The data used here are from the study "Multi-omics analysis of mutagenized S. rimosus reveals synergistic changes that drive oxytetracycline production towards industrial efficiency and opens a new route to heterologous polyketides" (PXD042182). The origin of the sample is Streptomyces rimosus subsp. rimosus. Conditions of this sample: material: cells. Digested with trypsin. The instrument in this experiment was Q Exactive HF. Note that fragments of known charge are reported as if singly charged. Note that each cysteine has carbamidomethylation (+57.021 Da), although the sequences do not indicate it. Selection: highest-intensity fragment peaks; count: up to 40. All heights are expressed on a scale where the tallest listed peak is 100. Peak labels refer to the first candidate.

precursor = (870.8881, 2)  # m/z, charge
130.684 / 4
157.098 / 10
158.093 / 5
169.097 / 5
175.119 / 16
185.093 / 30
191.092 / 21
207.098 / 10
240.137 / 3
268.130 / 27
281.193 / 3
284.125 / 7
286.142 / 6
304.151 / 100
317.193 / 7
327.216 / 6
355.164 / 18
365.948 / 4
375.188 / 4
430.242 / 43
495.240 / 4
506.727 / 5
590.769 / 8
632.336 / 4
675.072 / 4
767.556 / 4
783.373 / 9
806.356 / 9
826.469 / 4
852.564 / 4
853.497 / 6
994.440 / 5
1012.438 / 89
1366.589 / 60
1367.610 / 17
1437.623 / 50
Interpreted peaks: 207.098 y2 +ST, 304.151 y3 +P, 375.188 y4 +A, 327.216 b3 +VAR, 783.373 b7, 1012.438 b10 +GGD, 506.727 b10^2+, 590.769 b12^2+ +PA, 1366.589 b14 +AD, 1437.623 b15 +A, 286.142 y3-H2O, 994.440 b10-H2O, 157.098 int(PS-CO), 169.097 int(PA), 185.093 int(PS), 240.137 int(PAA), 284.125 int(DPA), 355.164 int(DPAA)
Top candidate: VARPEDDGGDPAADAPST
How sure: good
Modifications: none
Backbone bonds with an ion: 7 of 17
Neutral mass: 1739.762 Da